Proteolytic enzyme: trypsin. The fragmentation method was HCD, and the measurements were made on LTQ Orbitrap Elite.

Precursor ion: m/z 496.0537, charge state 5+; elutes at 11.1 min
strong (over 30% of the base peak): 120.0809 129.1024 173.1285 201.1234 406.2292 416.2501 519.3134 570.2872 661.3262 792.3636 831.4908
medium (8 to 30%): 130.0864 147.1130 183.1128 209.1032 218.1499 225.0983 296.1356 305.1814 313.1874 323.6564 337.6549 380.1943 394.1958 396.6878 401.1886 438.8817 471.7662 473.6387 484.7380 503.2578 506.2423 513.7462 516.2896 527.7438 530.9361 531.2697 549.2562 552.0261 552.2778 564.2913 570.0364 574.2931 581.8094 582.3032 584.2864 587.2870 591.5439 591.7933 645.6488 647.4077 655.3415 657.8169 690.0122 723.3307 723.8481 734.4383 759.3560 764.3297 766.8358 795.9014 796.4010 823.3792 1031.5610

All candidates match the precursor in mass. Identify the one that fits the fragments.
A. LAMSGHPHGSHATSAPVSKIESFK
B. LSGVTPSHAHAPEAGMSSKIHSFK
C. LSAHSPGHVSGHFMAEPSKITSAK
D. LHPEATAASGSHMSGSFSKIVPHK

Answer C: LSAHSPGHVSGHFMAEPSKITSAK.

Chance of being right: 99%
Peak labels: 147.1130 [y1]; 218.1499 [y2]; 305.1814 [y3]; 406.2292 [y4]; 519.3134 [y5]; 647.4077 [y6]; 734.4383 [y7]; 831.4908 [y8]; 416.2501 [y8++]; 516.2896 [y10++]; 581.8094 [y11++]; 655.3415 [y12++]; 795.9014 [y15++]; 530.9361 [y15+++]; 690.0122 [y20+++]; 201.1234 [b2]; 394.1958 [b8++]; 584.2864 [b12++]; 657.8169 [b13++]; 438.8817 [b13+++]; 506.2423 [b15+++]; 823.3792 [b16++]; 549.2562 [b16+++]; 129.1024 [y1-H2O]; 130.0864 [y1-NH3]; 471.7662 [y9-H2O++]; 183.1128 [b2-H2O]; 173.1285 [a2]; 209.1032 [internal AH]; 225.0983 [internal HS]; 296.1356 [internal SAH]; 313.1874 [internal PSK]; 120.0809 [Imm-F]; 531.2697 [y15+++ M+1]; 796.4010 [y15++ M+1]